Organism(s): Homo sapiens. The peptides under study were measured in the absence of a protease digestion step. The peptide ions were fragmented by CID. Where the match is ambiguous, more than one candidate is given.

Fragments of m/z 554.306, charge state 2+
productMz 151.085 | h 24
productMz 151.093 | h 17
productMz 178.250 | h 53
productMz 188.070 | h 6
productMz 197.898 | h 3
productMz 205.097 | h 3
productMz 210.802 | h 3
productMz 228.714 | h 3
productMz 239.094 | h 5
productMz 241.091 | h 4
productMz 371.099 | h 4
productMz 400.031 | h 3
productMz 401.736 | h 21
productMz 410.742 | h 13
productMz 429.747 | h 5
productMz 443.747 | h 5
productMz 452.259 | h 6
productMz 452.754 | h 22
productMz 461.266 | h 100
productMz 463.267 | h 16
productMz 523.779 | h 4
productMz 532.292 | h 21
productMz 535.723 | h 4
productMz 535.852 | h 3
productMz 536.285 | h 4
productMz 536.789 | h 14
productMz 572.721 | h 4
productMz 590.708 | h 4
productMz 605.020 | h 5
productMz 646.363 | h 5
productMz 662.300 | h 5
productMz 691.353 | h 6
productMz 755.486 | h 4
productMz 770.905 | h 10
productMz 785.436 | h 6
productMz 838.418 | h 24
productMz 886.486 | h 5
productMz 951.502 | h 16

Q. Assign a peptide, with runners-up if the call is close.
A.
1. RLFGATRTW (prob. 99%)

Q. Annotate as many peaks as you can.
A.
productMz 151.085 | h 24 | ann none
productMz 151.093 | h 17 | ann none
productMz 178.250 | h 53 | ann none
productMz 188.070 | h 6 | ann none
productMz 197.898 | h 3 | ann none
productMz 205.097 | h 3 | ann y1
productMz 210.802 | h 3 | ann none
productMz 228.714 | h 3 | ann none
productMz 239.094 | h 5 | ann none
productMz 241.091 | h 4 | ann none
productMz 371.099 | h 4 | ann none
productMz 400.031 | h 3 | ann none
productMz 401.736 | h 21 | ann b7²⁺
productMz 410.742 | h 13 | ann none
productMz 429.747 | h 5 | ann none
productMz 443.747 | h 5 | ann b8-NH3²⁺
productMz 452.259 | h 6 | ann b8²⁺
productMz 452.754 | h 22 | ann none
productMz 461.266 | h 100 | ann none
productMz 463.267 | h 16 | ann none
productMz 523.779 | h 4 | ann none
productMz 532.292 | h 21 | ann none
productMz 535.723 | h 4 | ann none
productMz 535.852 | h 3 | ann none
productMz 536.285 | h 4 | ann none
productMz 536.789 | h 14 | ann none
productMz 572.721 | h 4 | ann none
productMz 590.708 | h 4 | ann none
productMz 605.020 | h 5 | ann none
productMz 646.363 | h 5 | ann b6
productMz 662.300 | h 5 | ann none
productMz 691.353 | h 6 | ann y6
productMz 755.486 | h 4 | ann none
productMz 770.905 | h 10 | ann none
productMz 785.436 | h 6 | ann b7-NH3
productMz 838.418 | h 24 | ann y7
productMz 886.486 | h 5 | ann b8-NH3
productMz 951.502 | h 16 | ann y8